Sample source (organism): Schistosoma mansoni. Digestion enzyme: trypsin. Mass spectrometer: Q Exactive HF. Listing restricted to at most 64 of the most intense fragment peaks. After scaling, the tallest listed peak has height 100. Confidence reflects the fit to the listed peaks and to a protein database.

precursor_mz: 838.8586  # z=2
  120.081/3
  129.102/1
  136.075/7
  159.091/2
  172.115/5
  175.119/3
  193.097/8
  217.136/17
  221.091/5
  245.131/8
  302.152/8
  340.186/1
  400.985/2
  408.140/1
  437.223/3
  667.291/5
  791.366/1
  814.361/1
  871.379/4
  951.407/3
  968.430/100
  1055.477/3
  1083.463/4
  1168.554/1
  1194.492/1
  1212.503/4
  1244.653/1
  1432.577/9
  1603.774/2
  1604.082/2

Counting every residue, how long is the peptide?
It contains 14 residues.

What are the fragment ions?
* 175.119 = y1 +R
* 667.291 = y5
* 814.361 = y6 +F
* 871.379 = y7 +G
* 968.430 = y8 +P
* 1083.463 = y9 +D
* 1212.503 = y10 +E
* 1432.577 = y12 +GY
* 245.131 = b2 +ML
* 302.152 = b3 +G
* 951.407 = y8-NH3
* 1194.492 = y10-H2O
* 217.136 = a2
* 193.097 = internal GY-CO
* 221.091 = internal GY
* 408.140 = internal YED
* 120.081 = F immonium
* 136.075 = Y immonium

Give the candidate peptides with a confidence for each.
MLGYEDPGFTEMMR
Confidence in the match: confident

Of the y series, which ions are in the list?
y1, y5, y6, y7, y8, y9, y10 and y12.

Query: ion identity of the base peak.
It is y8 at m/z 968.430: the last 8 residues (PGFTEMMR), charge 1+.